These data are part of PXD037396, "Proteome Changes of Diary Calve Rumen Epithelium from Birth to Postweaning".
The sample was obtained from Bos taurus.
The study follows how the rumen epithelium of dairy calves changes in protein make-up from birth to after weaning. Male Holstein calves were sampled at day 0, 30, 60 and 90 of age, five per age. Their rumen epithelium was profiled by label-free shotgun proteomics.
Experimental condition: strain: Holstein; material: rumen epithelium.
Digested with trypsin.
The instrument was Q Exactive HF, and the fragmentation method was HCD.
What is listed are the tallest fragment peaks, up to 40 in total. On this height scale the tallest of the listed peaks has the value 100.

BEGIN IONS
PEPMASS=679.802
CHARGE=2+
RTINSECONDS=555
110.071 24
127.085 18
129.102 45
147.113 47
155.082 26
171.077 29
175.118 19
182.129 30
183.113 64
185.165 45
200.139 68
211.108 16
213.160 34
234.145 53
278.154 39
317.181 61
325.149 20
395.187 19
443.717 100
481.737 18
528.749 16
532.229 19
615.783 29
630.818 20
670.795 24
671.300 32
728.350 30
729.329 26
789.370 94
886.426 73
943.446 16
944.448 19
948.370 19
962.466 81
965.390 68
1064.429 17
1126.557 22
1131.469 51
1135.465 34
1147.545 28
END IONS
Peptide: QVDGDNSHVEMK
Estimated confidence: 0.90
PTMs: none; Calculated monoisotopic mass: 1357.5932 Da; Bonds covered: 4 of 11; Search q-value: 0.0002; Observed mass: 1357.589 Da
Fragment annotation:
a2 200.139
y10 1131.469
y1 147.113
y1-H2O 129.102
y2 278.154
prec-NH3^2 671.300
y11^2 615.783
prec-H2O^2 670.795
Imm-H 110.071
b3-H2O 325.149
b10-H2O^2 532.229
b10-NH3 1064.429
b2-NH3 211.108